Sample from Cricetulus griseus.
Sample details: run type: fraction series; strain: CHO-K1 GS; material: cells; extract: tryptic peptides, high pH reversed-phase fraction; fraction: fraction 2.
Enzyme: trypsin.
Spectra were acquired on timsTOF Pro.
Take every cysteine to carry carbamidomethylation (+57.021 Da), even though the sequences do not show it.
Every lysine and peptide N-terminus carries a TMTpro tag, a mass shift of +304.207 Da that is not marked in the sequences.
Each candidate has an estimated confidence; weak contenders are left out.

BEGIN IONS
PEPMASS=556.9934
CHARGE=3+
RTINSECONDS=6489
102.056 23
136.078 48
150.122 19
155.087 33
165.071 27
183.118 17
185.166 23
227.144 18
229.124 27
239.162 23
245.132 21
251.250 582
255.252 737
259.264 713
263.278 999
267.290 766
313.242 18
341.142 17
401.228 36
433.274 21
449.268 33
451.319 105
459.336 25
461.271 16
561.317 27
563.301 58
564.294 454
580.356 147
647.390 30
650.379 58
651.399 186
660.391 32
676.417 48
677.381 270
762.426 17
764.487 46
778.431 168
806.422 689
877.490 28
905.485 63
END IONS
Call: SGDLEVLAEK
Posterior probability: 99%
Modifications: only the fixed ones
Molecular formula: C61[13C]14H127N13[15N]4O24
Calculated monoisotopic mass: 1667.9591 Da
Error: -0.4 ppm
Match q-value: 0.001
Fragment annotation: 102.056 imm(E) | 449.268 b2 | 451.319 y1 | 564.294 b3 | 580.356 y2 | 651.399 y3 | 677.381 b4 | 764.487 y4 | 778.431 a5 | 806.422 b5 | 877.490 a6 | 905.485 b6